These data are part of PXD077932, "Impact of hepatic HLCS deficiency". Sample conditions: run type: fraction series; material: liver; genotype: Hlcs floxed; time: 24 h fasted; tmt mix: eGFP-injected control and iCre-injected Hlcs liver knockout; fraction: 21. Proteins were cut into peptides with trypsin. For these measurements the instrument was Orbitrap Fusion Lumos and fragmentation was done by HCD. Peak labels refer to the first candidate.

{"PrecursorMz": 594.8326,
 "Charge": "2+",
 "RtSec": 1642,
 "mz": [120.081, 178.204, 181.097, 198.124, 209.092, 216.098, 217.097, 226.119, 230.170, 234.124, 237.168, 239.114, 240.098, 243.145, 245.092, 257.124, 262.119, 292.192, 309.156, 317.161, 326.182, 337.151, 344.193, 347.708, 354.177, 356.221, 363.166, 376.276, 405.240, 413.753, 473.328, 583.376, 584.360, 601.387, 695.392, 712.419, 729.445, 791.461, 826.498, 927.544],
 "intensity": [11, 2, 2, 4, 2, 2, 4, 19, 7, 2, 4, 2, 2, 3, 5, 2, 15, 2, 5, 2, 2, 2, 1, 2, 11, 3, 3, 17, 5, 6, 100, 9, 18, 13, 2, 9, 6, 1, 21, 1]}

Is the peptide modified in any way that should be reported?
Yes, it is modified: a TMT 6/10/11-plex tag on K8.

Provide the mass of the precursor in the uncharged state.
In daltons, 1187.651, from (m/z − 1.00728) × 2.

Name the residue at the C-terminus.
Residue: lysine (K).

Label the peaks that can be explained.
376.276 (y1 +K[+229.1629]), 473.328 (y2 +P), 601.387 (y3 +Q), 729.445 (y4 +Q), 826.498 (y5 +P), 413.753 (y5(2+)), 927.544 (y6 +T), 262.119 (b2 +FN), 363.166 (b3 +T), 583.376 (y3-18), 584.360 (y3-17), 712.419 (y4-17), 405.240 (y5-17(2+)), 245.092 (b2-17), 234.124 (a2), 198.124 (internal-PQ-28), 216.098 (internal-NT), 226.119 (internal-PQ), 257.124 (internal-QQ), 354.177 (internal-PQQ), 120.081 (Imm-F), 230.170 (whole tag)

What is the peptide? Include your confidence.
FNTPQQPK[+229.1629] [99%]

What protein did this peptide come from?
Obg-like ATPase 1 (Ola1, Q9CZ30), residues 387 to 394.